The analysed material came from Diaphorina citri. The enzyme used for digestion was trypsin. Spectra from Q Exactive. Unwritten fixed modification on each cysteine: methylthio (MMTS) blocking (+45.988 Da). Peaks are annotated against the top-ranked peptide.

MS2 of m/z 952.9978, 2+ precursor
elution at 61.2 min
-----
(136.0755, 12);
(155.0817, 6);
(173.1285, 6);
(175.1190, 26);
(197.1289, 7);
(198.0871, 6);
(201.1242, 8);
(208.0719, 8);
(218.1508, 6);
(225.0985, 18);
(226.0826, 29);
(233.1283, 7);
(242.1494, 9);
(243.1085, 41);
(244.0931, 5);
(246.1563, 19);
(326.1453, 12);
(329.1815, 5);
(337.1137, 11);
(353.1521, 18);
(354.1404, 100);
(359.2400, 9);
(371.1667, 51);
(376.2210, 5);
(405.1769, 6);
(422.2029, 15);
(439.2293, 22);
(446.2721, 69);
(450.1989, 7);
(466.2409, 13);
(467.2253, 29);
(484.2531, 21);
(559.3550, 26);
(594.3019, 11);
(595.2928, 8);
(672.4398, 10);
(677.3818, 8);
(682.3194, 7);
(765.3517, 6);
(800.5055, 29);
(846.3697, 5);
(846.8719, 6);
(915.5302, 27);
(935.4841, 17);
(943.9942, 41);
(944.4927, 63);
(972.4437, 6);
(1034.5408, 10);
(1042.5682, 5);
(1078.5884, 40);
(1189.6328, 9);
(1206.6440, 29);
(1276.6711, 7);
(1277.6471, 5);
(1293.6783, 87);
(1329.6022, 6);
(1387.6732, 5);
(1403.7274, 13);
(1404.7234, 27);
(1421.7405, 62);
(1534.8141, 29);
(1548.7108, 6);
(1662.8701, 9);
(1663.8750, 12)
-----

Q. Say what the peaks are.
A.
y1 +R: 175.1190
y2 +A: 246.1563
y3 +L: 359.2400
y4 +S: 446.2721
y5 +I: 559.3550
y6 +L: 672.4398
y7 +Q: 800.5055
y8 +D: 915.5302
y9 +Y: 1078.5884
y10 +Q: 1206.6440
y11 +S: 1293.6783
y12 +Q: 1421.7405
y13 +I: 1534.8141
y14 +Q: 1662.8701
b2 +QN: 243.1085
b3 +Q: 371.1667
b4 +I: 484.2531
y12-H2O: 1403.7274
y12-NH3: 1404.7234
b2-H2O: 225.0985
b2-NH3: 226.0826
b3-H2O: 353.1521
b3-NH3: 354.1404
b4-H2O: 466.2409
b4-NH3: 467.2253
b5-H2O: 594.3019
b6-NH3: 682.3194
b8-H2O: 972.4437
b11-NH3: 1329.6022
precursor-H2O++: 943.9942
internal-IS-CO: 173.1285
internal-IS: 201.1242
internal-QI: 242.1494
internal-DQ: 244.0931
internal-IQS: 329.1815
immonium Y: 136.0755
precursor-H2O++ isotope: 944.4927
y14 isotope: 1663.8750

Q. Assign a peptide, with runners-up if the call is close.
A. QNQIQSQYDQLISLAR
Certainty: firm

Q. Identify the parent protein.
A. Spectrin alpha chain (LOC103516242, A0A1S3DD98), residues 1048 to 1063 (not unique: other genes encoding it, 1).

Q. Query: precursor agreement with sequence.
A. theoretical_mz=952.9949; error=+3.1 ppm.